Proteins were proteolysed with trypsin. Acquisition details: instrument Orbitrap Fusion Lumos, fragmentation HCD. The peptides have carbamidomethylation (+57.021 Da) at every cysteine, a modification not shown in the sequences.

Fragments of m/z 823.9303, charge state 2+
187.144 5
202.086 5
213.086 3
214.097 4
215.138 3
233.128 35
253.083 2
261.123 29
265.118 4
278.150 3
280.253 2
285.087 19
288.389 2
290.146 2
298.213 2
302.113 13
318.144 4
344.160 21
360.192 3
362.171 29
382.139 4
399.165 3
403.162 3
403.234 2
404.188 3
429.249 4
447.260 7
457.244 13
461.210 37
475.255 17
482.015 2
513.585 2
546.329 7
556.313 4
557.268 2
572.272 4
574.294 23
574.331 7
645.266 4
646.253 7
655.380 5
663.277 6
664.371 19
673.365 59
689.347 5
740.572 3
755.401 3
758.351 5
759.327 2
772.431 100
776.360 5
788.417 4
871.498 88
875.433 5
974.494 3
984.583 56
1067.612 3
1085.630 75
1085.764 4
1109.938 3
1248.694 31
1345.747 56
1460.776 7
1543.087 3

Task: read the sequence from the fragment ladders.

The precursor, m/z 823.9303 with charge state 2+, has neutral mass 1645.846 Da.

y ladder (C-terminus first), start = water + proton (19.018):
y2 290.146: +271.128 = a gap, perhaps D + R
y3 404.188: +114.042 = N
y4 461.210: +57.022 = G
y5 574.294: +113.084 = L/I
y6 673.365: +99.071 = V
y7 772.431: +99.066 = V
y8 871.498: +99.067 = V
y9 984.583: +113.085 = L/I
y10 1085.630: +101.047 = T
y11 1248.694: +163.064 = Y
y12 1345.747: +97.053 = P
y13 1460.776: +115.029 = D
Step from the last y ion to MH+: 186.08 = W

b ladder, read from the N-terminal end, beginning with a proton (1.007):
b2 302.113: +301.106 = a gap, perhaps D + W
b3 399.165: +97.052 = P
b5 663.277: +264.112 = a gap, perhaps T + Y
b6 776.360: +113.083 = L/I
b7 875.433: +99.073 = V
b8 974.494: +99.061 = V

So far the sequence reads WDPYTLVVVLGN(271.128 Da), with masses in place of the unread parts. Mass does not tell L from I, so L stands for either.

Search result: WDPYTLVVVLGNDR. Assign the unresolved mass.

Gap 271.128 -> DR (271.128)
Calculated mass 1645.846 Da; observed 1645.846 Da.

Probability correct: 0.99
Peak identities: internal TL-CO = 187.144, internal DP = 213.086, internal TL = 215.138, internal PY-CO = 233.128, internal PY = 261.123, internal YT = 265.118, y2 = 290.146, internal VVV = 298.213, b2 = 302.113, internal PYT-H2O = 344.160, internal PYT = 362.171, b3 = 399.165, y3 = 404.188, y4 = 461.210, internal PYTL = 475.255, y5-NH3 = 557.268, y5 = 574.294, b5-H2O = 645.266, b5 = 663.277, y12-H2O^2 = 664.371, y6 = 673.365, y7-NH3 = 755.401, b6-H2O = 758.351, y7 = 772.431, b6 = 776.360, y8 = 871.498, b7 = 875.433, b8 = 974.494, y9 = 984.583, y10-H2O = 1067.612, y10 = 1085.630, y11 = 1248.694, y12 = 1345.747, y13 = 1460.776